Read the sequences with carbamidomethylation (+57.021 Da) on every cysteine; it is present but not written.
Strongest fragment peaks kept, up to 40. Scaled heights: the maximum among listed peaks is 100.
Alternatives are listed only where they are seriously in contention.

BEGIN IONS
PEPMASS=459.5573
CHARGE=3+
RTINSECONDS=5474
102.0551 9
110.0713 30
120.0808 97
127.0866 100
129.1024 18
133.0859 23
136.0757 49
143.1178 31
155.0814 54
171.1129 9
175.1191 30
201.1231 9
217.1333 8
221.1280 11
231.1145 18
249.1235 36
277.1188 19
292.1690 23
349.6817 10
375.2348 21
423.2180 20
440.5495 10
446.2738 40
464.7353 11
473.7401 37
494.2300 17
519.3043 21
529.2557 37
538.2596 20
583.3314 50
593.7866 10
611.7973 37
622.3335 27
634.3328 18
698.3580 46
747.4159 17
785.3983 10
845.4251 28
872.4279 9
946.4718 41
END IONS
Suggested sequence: EFIDSYGFDRK - 0.90
Chemical formula: C63H89N15O20 | Precursor error: +6.7 ppm | Cleavages seen: 5 of 10 | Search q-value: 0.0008 | From protein: ATPase expression protein 2, mitochondrial (AEP2, P22136) | Residues: 518-528 | Species: Saccharomyces cerevisiae | Precursor neutral mass: 1375.650 Da
Peak assignments: 622.3335 (y5); 785.3983 (y6 +Y); 872.4279 (y7 +S); 494.2300 (y8++ +D); 277.1188 (b2 +EF); 129.1024 (y1-H2O); 102.0551 (a1); 249.1235 (a2); 120.0808 (imm. F); 136.0757 (imm. Y)

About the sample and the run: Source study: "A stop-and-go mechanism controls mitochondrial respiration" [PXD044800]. Sample species: Saccharomyces cerevisiae. Digest: trypsin. MS used: Orbitrap Exploris 480.